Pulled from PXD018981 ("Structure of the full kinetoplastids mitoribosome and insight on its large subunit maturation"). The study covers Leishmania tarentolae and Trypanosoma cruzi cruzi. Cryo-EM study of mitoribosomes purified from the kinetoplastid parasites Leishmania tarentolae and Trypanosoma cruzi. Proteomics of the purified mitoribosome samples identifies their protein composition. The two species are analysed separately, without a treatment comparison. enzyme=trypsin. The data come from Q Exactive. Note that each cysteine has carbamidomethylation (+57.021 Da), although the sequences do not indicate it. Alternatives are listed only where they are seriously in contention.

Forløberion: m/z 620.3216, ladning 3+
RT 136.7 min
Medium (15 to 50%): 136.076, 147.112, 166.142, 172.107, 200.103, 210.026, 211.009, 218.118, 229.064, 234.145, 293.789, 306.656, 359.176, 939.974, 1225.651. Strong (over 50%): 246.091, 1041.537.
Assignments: y1 = 147.112; y2 = 234.145; y10 = 1041.537; y12 = 1225.651; b2 = 246.091; b3 = 359.176; b2-NH3 = 229.064; internal QA-CO = 172.107; internal QA = 200.103
Assignment: MNLFQAINSGLDHALSK - probable
Elemental formula: C81H131N23O25S
Matched intensity: 60%
Backbone bonds with an ion: 6 of 16
Protein: 3-methyl-2-oxobutanoate dehydrogenase (2-methylpropanoyl-transferring) (LtaPh_3501600, A0A640KSL7)
Organism: Leishmania tarentolae
Precursor neutral mass: 1857.943 Da
Residues whose order the peaks leave open: M1-N2, F4-Q5, A6-I7, N8-L15